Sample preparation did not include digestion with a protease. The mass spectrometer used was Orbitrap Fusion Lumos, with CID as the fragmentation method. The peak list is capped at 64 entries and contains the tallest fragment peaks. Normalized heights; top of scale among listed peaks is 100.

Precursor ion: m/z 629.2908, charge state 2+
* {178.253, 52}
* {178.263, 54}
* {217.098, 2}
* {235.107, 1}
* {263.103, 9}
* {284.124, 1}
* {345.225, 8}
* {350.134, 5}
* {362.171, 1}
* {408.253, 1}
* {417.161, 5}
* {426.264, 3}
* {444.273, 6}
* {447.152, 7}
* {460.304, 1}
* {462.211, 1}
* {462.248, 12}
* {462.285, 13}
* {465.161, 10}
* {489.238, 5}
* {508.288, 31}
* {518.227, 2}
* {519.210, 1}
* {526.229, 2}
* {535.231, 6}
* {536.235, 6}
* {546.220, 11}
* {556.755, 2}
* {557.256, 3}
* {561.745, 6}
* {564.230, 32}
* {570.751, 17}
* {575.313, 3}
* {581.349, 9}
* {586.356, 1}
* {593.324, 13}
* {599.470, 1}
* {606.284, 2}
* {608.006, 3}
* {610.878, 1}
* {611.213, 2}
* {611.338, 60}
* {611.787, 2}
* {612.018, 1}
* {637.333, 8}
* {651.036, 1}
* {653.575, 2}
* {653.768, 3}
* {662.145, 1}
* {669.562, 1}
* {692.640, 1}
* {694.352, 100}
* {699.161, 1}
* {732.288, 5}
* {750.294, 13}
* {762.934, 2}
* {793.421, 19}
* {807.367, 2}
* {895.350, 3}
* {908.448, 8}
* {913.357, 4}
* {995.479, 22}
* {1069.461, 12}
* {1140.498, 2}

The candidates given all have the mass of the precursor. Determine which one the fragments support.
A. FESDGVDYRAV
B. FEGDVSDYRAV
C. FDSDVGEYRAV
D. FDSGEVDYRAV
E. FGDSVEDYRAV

It's C: FDSDVGEYRAV. The matched b and y ions number 8 for A, 8 for B, 17 for C, 12 for D and 8 for E.

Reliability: very strong
Fragment ions: y3 at 345.225, y4 at 508.288, y5 at 637.333, y6 at 694.352, y7 at 793.421, y8 at 908.448, y9 at 995.479, b2 at 263.103, b3 at 350.134, b4 at 465.161, b5 at 564.230, b7 at 750.294, b8 at 913.357, b9 at 1069.461, b9 2+ at 535.231, b10 at 1140.498, b10 2+ at 570.751, y9-H2O 2+ at 489.238, b4-H2O at 447.152, b5-H2O at 546.220, b7-H2O at 732.288, b8-H2O at 895.350, b9-H2O 2+ at 526.229, b10-H2O 2+ at 561.745, a2 at 235.107, a5 at 536.235, int. DSDV at 417.161